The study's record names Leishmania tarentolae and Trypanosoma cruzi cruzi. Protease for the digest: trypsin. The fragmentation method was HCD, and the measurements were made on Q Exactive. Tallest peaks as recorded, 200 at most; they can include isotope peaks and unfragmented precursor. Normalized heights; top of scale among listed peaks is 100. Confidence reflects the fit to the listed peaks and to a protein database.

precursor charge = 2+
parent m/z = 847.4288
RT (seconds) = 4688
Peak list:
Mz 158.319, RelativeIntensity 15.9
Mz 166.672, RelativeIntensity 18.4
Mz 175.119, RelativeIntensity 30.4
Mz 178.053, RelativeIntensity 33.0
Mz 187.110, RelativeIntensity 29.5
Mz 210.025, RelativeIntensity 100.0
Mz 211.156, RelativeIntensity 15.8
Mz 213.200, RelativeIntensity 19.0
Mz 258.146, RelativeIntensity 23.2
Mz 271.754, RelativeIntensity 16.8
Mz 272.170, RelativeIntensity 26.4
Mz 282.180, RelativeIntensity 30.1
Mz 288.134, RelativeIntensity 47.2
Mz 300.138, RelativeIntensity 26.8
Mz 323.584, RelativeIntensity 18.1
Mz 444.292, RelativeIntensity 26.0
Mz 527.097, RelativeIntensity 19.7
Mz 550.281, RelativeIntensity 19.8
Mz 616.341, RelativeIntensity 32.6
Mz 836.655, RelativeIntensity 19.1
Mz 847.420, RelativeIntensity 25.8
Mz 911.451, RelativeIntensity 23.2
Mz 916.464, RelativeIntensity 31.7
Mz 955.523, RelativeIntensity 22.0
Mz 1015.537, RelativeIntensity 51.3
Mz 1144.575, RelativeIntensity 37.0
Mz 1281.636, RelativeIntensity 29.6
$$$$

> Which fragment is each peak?
175.12  y1 +R
444.29  y4 +AVV
616.34  y6 +GD
916.46  y8 +HY
1015.54  y9 +V
1144.58  y10 +E
1281.64  y11 +H
300.14  b3 +MPA
550.28  b5 +LH
282.18  int. PAL

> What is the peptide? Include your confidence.
MPALHEVHYGDAVVR [near certain]

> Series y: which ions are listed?
y1, y4, y6, y8, y9, y10 and y11.

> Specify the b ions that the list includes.
b3 and b5.

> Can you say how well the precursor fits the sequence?
Error +1.4 ppm vs. calculated m/z 847.4276.

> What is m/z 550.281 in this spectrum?
The identity of the m/z 550.281 peak is b5: the first 5 residues (MPALH), charge 1+.